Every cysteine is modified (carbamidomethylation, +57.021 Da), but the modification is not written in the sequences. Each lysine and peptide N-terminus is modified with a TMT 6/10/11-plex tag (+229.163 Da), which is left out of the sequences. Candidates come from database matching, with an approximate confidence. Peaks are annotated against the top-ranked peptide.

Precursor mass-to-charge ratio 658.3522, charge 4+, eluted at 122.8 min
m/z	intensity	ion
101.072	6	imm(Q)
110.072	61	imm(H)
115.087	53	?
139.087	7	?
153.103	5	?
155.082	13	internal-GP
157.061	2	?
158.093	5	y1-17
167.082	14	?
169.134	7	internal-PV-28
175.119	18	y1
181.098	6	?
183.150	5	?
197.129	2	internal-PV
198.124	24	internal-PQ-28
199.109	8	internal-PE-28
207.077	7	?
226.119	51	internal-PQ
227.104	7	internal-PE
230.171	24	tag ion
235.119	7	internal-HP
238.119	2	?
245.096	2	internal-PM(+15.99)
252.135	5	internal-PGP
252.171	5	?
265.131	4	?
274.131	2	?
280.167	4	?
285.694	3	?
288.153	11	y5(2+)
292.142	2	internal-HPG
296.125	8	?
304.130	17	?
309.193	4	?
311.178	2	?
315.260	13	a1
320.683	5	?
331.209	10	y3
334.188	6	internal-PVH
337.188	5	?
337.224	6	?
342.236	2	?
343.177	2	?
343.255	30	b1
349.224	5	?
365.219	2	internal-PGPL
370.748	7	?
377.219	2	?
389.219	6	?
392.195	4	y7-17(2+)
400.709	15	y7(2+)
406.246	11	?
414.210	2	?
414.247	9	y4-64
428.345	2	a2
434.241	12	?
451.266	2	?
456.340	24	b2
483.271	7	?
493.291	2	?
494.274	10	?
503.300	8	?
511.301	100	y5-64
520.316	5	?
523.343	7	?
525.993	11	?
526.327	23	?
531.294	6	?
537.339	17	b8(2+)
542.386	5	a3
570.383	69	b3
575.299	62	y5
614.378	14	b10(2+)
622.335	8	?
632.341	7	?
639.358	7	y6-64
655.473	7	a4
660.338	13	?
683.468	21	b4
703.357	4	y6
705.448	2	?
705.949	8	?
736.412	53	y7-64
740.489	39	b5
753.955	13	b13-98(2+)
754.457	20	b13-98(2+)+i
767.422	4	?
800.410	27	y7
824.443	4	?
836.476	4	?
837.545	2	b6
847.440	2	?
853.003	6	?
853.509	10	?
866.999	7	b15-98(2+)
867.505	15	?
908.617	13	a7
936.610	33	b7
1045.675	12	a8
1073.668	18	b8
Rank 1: IINLGPVHPGPLS(+79.97)PEPQPM(+15.99)GVR
Confidence in the match: 99%
PTMs: phosphorylation on S13 and oxidation on M19 | Formula: C112[13C]4H190N30[15N]O34PS | Monoisotopic mass: 2629.3654 Da | Error: +5.4 ppm | Explained intensity: 71% | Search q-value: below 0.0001 | Protein's organism: Mus musculus | Residues whose order the peaks leave open: P9-G10, P11-E15, P18-M19, G20-V21

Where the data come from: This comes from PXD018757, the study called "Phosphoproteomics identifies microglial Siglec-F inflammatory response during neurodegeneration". The sample was obtained from Mus musculus. Sample details: method: TMT labelled, phosphopeptide enrichment, LC-MS/MS. Digested with trypsin. Fragmented using HCD.